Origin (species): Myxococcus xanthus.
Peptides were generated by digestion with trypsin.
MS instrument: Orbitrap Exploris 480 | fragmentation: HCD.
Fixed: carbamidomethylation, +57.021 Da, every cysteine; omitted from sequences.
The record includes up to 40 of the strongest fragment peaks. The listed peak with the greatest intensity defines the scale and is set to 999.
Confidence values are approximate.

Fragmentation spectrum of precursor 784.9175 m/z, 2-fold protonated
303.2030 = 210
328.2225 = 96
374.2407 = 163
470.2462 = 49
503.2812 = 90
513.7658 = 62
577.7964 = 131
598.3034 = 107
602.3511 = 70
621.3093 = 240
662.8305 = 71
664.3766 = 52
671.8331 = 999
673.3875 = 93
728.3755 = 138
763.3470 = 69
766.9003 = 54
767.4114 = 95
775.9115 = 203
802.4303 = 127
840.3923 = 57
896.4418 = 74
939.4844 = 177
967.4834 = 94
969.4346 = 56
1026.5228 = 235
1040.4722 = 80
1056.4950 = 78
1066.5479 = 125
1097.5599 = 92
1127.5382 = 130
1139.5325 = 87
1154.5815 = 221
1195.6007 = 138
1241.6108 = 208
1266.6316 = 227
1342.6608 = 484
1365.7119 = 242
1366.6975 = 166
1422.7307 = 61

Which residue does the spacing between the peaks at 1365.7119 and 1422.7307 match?
Spacing 57.0188 -> glycine (G), residue mass 57.0215.

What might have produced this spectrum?
LITSGASHEAVEAVGK
Posterior probability: 99%

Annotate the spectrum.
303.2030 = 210 [y3]
328.2225 = 96 [b3]
374.2407 = 163 [y4]
470.2462 = 49 [y9^2]
503.2812 = 90 [y5]
513.7658 = 62 [y10^2]
577.7964 = 131 [y12^2]
598.3034 = 107 [b12^2]
602.3511 = 70 [y6]
621.3093 = 240 [y13^2]
662.8305 = 71 [y14-H2O^2]
664.3766 = 52 [?]
671.8331 = 999 [y14^2]
673.3875 = 93 [y7]
728.3755 = 138 [y15^2]
763.3470 = 69 [?]
766.9003 = 54 [?]
767.4114 = 95 [b8]
775.9115 = 203 [precursor-H2O^2]
802.4303 = 127 [y8]
840.3923 = 57 [?]
896.4418 = 74 [b9]
939.4844 = 177 [y9]
967.4834 = 94 [b10]
969.4346 = 56 [?]
1026.5228 = 235 [y10]
1040.4722 = 80 [?]
1056.4950 = 78 [?]
1066.5479 = 125 [b11]
1097.5599 = 92 [y11]
1127.5382 = 130 [?]
1139.5325 = 87 [?]
1154.5815 = 221 [y12]
1195.6007 = 138 [b12]
1241.6108 = 208 [y13]
1266.6316 = 227 [b13]
1342.6608 = 484 [y14]
1365.7119 = 242 [b14]
1366.6975 = 166 [?]
1422.7307 = 61 [b15]

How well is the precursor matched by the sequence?
The calculated m/z comes out at 784.9176, for an error of -0.1 ppm.